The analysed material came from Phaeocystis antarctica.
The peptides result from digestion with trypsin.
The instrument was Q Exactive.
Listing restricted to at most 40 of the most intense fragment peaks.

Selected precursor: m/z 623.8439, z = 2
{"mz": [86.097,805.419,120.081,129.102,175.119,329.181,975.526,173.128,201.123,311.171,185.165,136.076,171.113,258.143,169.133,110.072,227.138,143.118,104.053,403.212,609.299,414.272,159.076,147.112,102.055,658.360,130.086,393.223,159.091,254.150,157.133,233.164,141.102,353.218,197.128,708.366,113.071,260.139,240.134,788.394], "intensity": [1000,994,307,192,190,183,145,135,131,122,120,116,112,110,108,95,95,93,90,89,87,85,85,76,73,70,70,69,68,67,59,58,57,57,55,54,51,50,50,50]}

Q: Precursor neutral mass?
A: 1245.673 Da, which is the difference m/z − 1.00728 multiplied by 2.

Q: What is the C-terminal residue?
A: Arginine (R)

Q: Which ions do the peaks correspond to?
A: {"175.119": "y1 +R", "393.223": "y3 +AF", "609.299": "y5 +SE", "708.366": "y6 +V", "805.419": "y7 +P", "403.212": "y7++", "975.526": "y9 +GL", "159.076": "b2 +AS", "329.181": "b4 +LG", "788.394": "y7-NH3", "254.150": "b3-H2O", "311.171": "b4-H2O", "143.118": "LG-CO internal", "169.133": "PV-CO internal", "171.113": "LG internal", "173.128": "SL-CO internal", "197.128": "PV internal", "201.123": "SL internal", "240.134": "SLG-H2O internal", "258.143": "SLG internal", "86.097": "imm(L/I)", "102.055": "imm(E)", "120.081": "imm(F)"}

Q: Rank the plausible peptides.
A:
1. ASLGLPVSEAFR 99%

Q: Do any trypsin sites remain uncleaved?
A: The peptide contains none.